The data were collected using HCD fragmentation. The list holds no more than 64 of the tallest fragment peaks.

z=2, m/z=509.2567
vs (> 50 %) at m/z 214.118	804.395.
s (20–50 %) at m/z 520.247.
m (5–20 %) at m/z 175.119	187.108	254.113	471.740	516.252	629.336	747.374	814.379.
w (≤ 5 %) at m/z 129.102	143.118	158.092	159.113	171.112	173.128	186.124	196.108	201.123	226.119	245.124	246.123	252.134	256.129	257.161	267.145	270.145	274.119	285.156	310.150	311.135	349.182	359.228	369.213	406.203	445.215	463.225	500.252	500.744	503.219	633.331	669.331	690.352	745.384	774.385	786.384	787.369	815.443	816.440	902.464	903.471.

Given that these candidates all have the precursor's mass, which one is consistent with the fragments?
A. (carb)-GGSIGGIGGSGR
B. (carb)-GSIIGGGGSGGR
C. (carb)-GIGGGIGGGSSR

Chosen: C ((carb)-GIGGGIGGGSSR). Count of matched b and y ions: 2 for A, 2 for B and 11 for C.

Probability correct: 0.99
Marked peaks: 175.119 y1, 349.182 y3, 406.203 y4, 463.225 y5, 520.247 y6, 633.331 y7, 690.352 y8, 747.374 y9, 804.395 y10, 214.118 b2, 669.331 b9, 158.092 y1-NH3, 245.124 y2-NH3, 445.215 y5-H2O, 503.219 y6-NH3, 786.384 y10-H2O, 787.369 y10-NH3, 196.108 b2-H2O, 310.150 b4-H2O, 186.124 a2, 500.252 p-H2O++, 500.744 p-NH3++, 143.118 int IG-CO, 171.112 int IG, 285.156 int IGGG